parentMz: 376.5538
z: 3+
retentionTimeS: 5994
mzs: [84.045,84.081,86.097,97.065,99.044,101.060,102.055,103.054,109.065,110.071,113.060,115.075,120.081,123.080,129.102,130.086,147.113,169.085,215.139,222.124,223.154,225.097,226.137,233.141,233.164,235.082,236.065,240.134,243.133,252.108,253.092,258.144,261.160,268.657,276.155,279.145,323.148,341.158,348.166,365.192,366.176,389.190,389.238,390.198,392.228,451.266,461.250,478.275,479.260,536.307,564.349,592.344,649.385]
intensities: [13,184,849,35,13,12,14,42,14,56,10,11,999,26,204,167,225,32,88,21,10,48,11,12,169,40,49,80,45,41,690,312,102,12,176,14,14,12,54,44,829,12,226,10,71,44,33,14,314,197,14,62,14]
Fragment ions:
  84.045 Imm-E-H2O
  84.081 Imm-K-NH3
  86.097 Imm-L/I
  102.055 Imm-E
  110.071 Imm-H
  120.081 Imm-F
  129.102 y1-H2O
  130.086 y1-NH3
  147.113 y1
  215.139 internal-LE-CO
  225.097 a2
  233.164 internal-LF-CO
  235.082 b2-H2O
  236.065 b2-NH3
  240.134 b4 2+
  243.133 internal-LE
  253.092 b2
  258.144 y2-H2O
  261.160 internal-LF
  268.657 y4 2+
  276.155 y2
  348.166 b3-H2O
  366.176 b3
  389.238 y3
  390.198 internal-FLE
  451.266 a4
  461.250 b4-H2O
  479.260 b4
  536.307 y4
  564.349 a5
  592.344 b5
  649.385 y5
What it could be: {"N(deam)HILLFLEK": "99%"}
PTMs: deamidation on N1 | Chemical formula: C54H86N12O14 | Error: +0.8 ppm | Intensity explained: 93% | Bonds covered: 7 of 8 | Organism: Mytilus edulis | Measured neutral mass: 1126.640 Da | Residues whose order the peaks leave open: N1-H2

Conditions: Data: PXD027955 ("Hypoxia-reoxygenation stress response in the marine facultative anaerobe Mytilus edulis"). In terms of species, the sample is from Mytilus edulis. The sample: material: digestive gland mitochondria; extract: phosphoprotein enrichment; treatment: hypoxia-reoxygenation (10 min anoxia, 15 min reoxygenation). Proteolysis was carried out with trypsin. The instrument used was Q Exactive.